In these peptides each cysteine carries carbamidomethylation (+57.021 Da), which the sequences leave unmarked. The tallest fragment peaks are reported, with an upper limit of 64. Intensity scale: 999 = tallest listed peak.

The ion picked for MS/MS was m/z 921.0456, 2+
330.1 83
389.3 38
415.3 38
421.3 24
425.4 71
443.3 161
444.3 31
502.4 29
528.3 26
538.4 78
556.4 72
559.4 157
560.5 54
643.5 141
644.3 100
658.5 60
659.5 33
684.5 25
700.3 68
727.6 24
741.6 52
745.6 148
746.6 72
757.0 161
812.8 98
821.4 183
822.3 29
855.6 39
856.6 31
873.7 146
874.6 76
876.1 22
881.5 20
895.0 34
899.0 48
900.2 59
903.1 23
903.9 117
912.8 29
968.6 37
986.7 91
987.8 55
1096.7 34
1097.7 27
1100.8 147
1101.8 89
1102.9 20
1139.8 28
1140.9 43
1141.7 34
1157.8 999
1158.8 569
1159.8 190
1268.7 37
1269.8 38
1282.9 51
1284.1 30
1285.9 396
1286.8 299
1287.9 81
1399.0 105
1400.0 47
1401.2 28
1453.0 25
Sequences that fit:
* TVELIKGNLQSVGLTLR, probability 99%
Modifications: none | Chemical formula: C81H145N23O25 | Calculated monoisotopic mass: 1840.0782 Da | Precursor error: -0.8 ppm | Intensity explained: 77% | Source protein: PDZ domain-containing protein 8 (Pdzd8, B9EJ80) | Protein positions: 365-381 | Order not shown by the fragments: T1-V2, T15-R17
Peak annotations: 1157.8 is y11 | 1158.8 is y11 13C | 1285.9 is y12 | 1286.8 is y12 13C | 821.4 is y15++ | 443.3 is b4 | 559.4 is y5 | 745.6 is y7 | 1100.8 is y10 | 873.7 is y8 | 643.5 is y12++ | 1399.0 is y13 | 986.7 is y9 | 1101.8 is y10 13C | 330.1 is b3 | 538.4 is b5-H2O | 874.6 is y8 13C | 556.4 is b5 | 746.6 is y7 13C | 425.4 is b4-H2O | 658.5 is y6 | 987.8 is y9 13C | 560.5 is y5 13C | 741.6 is b7 | 1282.9 is b12 | 1400.0 is y13 13C | 855.6 is b8 | 389.3 is y3 | 415.3 is a4 | 1096.7 is b10 | 659.5 is y6 13C | 444.3 is b4 13C | 502.4 is y4 | 1139.8 is y11-H2O | 1097.7 is b10 13C | 1453.0 is b14 | 684.5 is b6 | 727.6 is y7-H2O

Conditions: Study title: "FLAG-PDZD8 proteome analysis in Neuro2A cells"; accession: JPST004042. This sample is of Mus musculus origin. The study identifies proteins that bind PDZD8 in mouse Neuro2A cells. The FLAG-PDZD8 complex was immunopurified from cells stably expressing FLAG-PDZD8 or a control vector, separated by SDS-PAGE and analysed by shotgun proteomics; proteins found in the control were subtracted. Conditions of this sample: strain: Neuro2A; material: cells; extract: anti-FLAG immunoprecipitate, SDS-PAGE separated. Enzyme used for proteolysis: trypsin. Acquisition was done on LTQ Orbitrap. MS2 resolution: low (0.5 m/z tolerance).